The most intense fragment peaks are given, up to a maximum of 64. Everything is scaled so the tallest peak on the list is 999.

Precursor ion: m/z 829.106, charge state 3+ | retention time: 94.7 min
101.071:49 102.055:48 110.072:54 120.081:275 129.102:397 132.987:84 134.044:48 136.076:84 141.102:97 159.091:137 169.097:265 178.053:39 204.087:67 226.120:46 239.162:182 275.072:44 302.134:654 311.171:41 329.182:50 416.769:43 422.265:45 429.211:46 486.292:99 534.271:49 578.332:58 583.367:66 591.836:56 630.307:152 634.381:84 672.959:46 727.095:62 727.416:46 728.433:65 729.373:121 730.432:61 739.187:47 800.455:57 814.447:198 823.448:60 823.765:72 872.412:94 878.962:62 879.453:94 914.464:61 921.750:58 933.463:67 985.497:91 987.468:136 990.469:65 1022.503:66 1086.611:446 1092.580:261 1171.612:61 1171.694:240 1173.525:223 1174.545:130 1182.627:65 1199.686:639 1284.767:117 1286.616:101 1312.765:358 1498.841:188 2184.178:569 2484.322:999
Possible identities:
* GRALGKFLQDILWEEVKEAPAD	firm, 99%
PTMs: none | Molecular formula: C113H177N29O34 | Theoretical neutral mass: 2484.3013 Da | Share of listed intensity explained: 62% | From protein: Appetite-regulating hormone (Ghrl, Q9EQX0) | Location: 95-116 | Neutral mass: 2484.296 Da | Residues whose order the peaks leave open: G1-K6, K17-A19, P20-A21
Fragment ions:
302.134 y3
1199.686 b11
2184.178 b19
1086.611 b10
1312.765 b12
120.081 immonium F
169.097 internal AP
1092.580 b19^2+
1171.694 a11
1173.525 y10
814.447 b14^2+
1498.841 b13
630.307 y6
159.091 immonium W
987.468 y9
729.373 y7
1284.767 a12
1286.616 y11
486.292 b9^2+
141.102 internal AP-28
583.367 b6
878.962 b15^2+
730.432 b7
591.836 b11-17^2+
329.182 internal KEA
101.071 immonium Q
134.044 y1
102.055 immonium E
429.211 internal LWE
422.265 b8^2+
311.171 internal KEA-18

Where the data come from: The specimen is from Mus musculus. Keep in mind that nobody digested this sample with a protease before measuring it. The instrument was Q Exactive.